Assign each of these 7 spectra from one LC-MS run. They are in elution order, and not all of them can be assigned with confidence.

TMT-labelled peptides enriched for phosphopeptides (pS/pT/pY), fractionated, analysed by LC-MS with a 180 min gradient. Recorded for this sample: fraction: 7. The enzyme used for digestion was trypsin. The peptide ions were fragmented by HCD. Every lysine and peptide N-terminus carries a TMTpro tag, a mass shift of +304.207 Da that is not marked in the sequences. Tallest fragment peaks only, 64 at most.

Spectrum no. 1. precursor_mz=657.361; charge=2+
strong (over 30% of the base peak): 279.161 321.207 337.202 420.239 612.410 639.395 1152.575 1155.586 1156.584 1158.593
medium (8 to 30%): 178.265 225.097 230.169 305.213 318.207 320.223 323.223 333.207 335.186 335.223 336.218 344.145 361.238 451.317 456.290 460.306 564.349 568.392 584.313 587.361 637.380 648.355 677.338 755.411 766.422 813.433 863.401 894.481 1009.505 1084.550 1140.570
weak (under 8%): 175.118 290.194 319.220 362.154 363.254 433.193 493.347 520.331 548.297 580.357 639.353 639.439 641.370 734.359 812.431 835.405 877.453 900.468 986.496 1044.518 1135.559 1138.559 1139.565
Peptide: DGEAGEK [0.60]; DGAEGEK [0.15]
The peaks leave doubt about the order of one residue pair.
Peak annotations for the leading candidate: y1 (451.317); y2 (580.357); y3 (637.380); y6 (894.481); b1 (420.239); b4 (677.338); b5 (734.359); b6 (863.401); y6-NH3 (877.453); a6 (835.405); parent-H2O^2+ (648.355); whole tag (305.213)

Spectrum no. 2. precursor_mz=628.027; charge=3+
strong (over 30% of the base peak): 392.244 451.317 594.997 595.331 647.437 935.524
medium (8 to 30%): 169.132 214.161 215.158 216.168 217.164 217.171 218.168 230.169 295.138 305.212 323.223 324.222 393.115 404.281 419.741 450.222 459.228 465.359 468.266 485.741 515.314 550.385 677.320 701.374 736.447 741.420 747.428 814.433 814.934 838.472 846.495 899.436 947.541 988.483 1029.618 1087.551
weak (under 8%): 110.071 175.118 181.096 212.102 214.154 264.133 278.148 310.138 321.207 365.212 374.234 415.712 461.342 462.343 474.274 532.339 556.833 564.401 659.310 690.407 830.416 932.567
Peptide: VQGTGVTPPPTPLGTR [0.99]
Peak annotations: y1 (175.118); y7 (741.420); y8 (838.472); y8^2+ (419.741); y9 (935.524); y9^2+ (468.266); b1 (404.281); b2 (532.339); b4 (690.407); b5 (747.428); b6 (846.495); b7 (947.541); b2-NH3 (515.314); whole tag (305.212)

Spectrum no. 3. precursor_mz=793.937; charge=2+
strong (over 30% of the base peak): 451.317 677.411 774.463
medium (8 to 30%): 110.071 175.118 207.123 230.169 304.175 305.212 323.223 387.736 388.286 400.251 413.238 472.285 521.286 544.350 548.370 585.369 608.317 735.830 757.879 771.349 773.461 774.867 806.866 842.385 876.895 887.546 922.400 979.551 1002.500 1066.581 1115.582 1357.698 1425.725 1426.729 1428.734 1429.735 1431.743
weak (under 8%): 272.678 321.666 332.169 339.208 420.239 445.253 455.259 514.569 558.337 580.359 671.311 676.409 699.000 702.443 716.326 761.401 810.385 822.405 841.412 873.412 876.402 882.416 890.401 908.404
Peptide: SESPPAELPSLR [0.90]
Peak annotations: y1 (175.118); y4 (472.285); y5 (585.369); y9 (979.551); y10 (1066.581); b2 (521.286); b3 (608.317); b7 (1002.500); b8 (1115.582); y4-NH3 (455.259); whole tag (305.212)

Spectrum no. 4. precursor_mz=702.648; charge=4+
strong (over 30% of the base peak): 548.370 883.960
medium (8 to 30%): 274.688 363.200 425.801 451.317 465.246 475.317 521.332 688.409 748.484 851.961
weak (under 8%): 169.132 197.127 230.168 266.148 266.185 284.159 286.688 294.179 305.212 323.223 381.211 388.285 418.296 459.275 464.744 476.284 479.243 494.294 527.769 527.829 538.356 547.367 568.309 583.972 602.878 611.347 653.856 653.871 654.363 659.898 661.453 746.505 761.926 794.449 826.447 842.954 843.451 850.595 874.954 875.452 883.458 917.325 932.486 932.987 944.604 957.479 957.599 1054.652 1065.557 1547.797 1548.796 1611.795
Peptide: LKPQENGM(+15.99)EDPPVSLPK [0.99]
Peak annotations: y1 (451.317); y2 (548.370); y2^2+ (274.688); y3 (661.453); y4 (748.484); y6 (944.604); y7^2+ (521.332); b1 (418.296); b2 (850.595); b2^2+ (425.801); b4^2+ (538.356); b5^2+ (602.878); b6^2+ (659.898); b7^2+ (688.409); b8^2+ (761.926); b9^2+ (826.447); b10^2+ (883.960); b11^2+ (932.486); b10-H2O^2+ (874.954); b10-NH3^2+ (875.452); b14-NH3^2+ (1065.557); int. PV-CO (169.132); int. PV (197.127); int. PVS-H2O (266.148); int. PVS (284.159); int. PPV (294.179); int. PPVS (381.211); int. PPVSL (494.294); whole tag (305.212); b11^2+ 13C (932.987)

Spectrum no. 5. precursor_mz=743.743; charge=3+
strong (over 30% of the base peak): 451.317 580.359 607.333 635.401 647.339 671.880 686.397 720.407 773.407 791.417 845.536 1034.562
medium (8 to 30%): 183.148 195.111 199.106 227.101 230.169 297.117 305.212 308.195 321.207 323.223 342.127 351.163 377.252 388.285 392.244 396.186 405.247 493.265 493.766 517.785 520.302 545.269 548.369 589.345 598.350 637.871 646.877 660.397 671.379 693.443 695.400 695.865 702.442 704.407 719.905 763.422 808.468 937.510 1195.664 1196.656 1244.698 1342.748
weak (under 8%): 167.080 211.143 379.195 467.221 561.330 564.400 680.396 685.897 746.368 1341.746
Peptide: SQSPSPPPLPEDLEK [0.99]
Peak annotations: y1 (451.317); y2 (580.359); y3 (693.443); y4 (808.468); y5 (937.510); y6 (1034.562); y6^2+ (517.785); y8 (1244.698); y9 (1341.746); y9^2+ (671.379); y10^2+ (719.905); y11^2+ (763.422); b1 (392.244); b2 (520.302); b3 (607.333); b5 (791.417); b9 (1195.664); b5-H2O (773.407); int. PL-CO (183.148); int. PP (195.111); int. PE-CO (199.106); int. PL (211.143); int. PE (227.101); int. PPL (308.195); int. PED (342.127); int. PSPP (379.195); int. PPPL (405.247); whole tag (305.212); y9^2+ 13C (671.880); y10^2+ 13C (720.407); y9 13C (1342.748)

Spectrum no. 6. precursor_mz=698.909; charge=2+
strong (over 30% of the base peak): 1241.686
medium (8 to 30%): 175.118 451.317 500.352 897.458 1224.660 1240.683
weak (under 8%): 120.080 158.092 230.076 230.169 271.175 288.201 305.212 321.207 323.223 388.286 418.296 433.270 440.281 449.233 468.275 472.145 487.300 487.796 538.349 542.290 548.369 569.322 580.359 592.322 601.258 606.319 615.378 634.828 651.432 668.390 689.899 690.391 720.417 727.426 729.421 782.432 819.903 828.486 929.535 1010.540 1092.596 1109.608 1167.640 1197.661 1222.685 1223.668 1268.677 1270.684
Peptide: YTVNDLVLR [0.99]
Peak annotations: y1 (175.118); y2 (288.201); y4 (500.352); y5 (615.378); y6 (729.421); y7 (828.486); y8 (929.535); b1 (468.275); b2 (569.322); b3 (668.390); b4 (782.432); b5 (897.458); b6 (1010.540); b7 (1109.608); b8 (1222.685); y1-NH3 (158.092); y2-NH3 (271.175); a1 (440.281); parent-H2O^2+ (689.899); parent-NH3^2+ (690.391); whole tag (305.212)

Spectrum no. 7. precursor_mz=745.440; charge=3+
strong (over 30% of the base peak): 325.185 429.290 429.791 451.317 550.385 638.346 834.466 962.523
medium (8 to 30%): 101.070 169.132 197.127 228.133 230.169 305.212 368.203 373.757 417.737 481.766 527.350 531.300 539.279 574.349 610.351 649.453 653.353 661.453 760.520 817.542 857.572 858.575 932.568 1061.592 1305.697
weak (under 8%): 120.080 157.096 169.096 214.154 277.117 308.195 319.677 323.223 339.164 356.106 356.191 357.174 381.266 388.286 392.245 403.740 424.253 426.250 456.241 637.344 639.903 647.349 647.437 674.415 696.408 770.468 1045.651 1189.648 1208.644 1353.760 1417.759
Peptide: SM(+15.99)VPVQVQLDAPVVK [0.99]
Peak annotations: y1 (451.317); y2 (550.385); y3 (649.453); y4^2+ (373.757); y5 (817.542); y6 (932.568); y7 (1045.651); b1 (392.245); b2 (539.279); b3 (638.346); b5 (834.466); b6 (962.523); b7 (1061.592); b8 (1189.648); b10 (1417.759); b3-CH4SO (574.349); b5-CH4SO (770.468); b10-CH4SO (1353.760); a3 (610.351); int. AP (169.096); int. VP-CO (169.132); int. VP (197.127); int. VQ (228.133); int. PVQ (325.185); int. QVQ (356.191); int. QLD (357.174); int. VPVQ (424.253); int. VQLD (456.241); imm Q (101.070); whole tag (305.212)